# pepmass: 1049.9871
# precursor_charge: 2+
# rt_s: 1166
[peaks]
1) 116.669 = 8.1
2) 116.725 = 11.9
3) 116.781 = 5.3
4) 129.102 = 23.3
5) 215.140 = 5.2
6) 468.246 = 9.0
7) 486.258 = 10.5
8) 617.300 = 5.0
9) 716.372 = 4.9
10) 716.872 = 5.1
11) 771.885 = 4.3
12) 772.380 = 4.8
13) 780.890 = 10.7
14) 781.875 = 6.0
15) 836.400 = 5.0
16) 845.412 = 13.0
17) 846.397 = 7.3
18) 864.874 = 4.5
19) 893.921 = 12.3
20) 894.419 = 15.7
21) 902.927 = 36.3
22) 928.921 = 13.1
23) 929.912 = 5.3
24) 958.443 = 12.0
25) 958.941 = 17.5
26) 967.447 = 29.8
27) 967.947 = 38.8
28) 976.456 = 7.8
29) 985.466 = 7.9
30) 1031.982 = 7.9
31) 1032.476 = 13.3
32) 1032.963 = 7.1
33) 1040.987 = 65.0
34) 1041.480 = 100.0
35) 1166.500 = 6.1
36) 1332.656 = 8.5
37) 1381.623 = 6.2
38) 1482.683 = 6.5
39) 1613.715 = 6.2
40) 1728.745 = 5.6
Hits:
  ELKDMTSKRQDVEEDEF (99%)
Modifications: none
Chemical formula: C87H139N23O35S
Monoisotopic mass: 2097.9525 Da
Precursor error: +3.4 ppm
Bonds covered: 13 of 16
Protein: Conserved hypothetical archaeal protein (MMP1721, Q6LWI8)
Protein's organism: Methanococcus maripaludis
Measured neutral mass: 2097.960 Da
Ions assigned:
- a2, 215.140
- b4-H2O, 468.246
- b4, 486.258
- b5, 617.300
- b12++, 716.372
- b12++ 13C, 716.872
- b13-H2O++, 771.885
- b13-NH3++, 772.380
- b13++, 780.890
- b14-H2O++, 836.400
- b14++, 845.412
- y14++, 864.874
- b15-H2O++, 893.921
- b15-NH3++, 894.419
- b15++, 902.927
- y15++, 928.921
- b16-H2O++, 958.443
- b16-NH3++, 958.941
- b16++, 967.447
- b16++ 13C, 967.947
- y16-H2O++, 976.456
- y16++, 985.466
- precursor-H2O++, 1040.987
- precursor-NH3++, 1041.480
- y9, 1166.500
- b11, 1332.656
- y11, 1381.623
- y12, 1482.683
- y13, 1613.715
- y14, 1728.745

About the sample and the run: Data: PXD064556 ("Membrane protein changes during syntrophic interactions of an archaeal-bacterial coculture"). The study covers Nitratidesulfovibrio vulgaris str. Hildenborough and Methanococcus maripaludis S2. Recorded for this sample: treatment: monoculture; material: whole cells; medium: CCMA medium, anaerobic, 37 °C; time: stationary phase. Protease: trypsin. Instrument: Orbitrap Exploris 480 (fragmentation by HCD).